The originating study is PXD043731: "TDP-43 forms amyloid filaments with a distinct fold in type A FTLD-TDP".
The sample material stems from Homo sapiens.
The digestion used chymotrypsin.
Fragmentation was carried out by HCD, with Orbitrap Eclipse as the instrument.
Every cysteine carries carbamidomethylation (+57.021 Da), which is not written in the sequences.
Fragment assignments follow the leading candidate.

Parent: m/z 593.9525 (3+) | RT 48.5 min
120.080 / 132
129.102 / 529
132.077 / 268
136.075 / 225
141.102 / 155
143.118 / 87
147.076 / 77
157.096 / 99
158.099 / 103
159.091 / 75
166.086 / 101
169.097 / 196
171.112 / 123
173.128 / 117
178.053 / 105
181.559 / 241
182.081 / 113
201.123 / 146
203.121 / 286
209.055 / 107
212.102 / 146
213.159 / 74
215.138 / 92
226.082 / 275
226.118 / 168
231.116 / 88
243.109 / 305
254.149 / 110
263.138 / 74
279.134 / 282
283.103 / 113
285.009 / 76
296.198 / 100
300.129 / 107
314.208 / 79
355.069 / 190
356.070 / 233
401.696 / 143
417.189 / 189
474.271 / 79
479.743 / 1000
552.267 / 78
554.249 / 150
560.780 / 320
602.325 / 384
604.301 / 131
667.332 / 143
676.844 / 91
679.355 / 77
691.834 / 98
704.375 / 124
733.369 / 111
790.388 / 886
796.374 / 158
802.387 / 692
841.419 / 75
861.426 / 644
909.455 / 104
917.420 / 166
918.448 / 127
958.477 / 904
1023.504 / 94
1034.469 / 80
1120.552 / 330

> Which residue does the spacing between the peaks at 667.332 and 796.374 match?
Difference 129.042, in line with glutamate (E) (residue mass 129.043).

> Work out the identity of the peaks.
120.080  immonium F
166.086  y1
226.082  b2-NH3
243.109  b2
283.103  b3-NH3
300.129  b3
417.189  y3
552.267  y9-NH3^2
554.249  y4
560.780  y9^2
604.301  y10^2
667.332  y5
704.375  int. PNLELH
796.374  y6
909.455  y7
1023.504  y8
1120.552  y9

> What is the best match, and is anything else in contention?
NQGVSSSPNLELHHNF
Confidence in the match: confident, 99%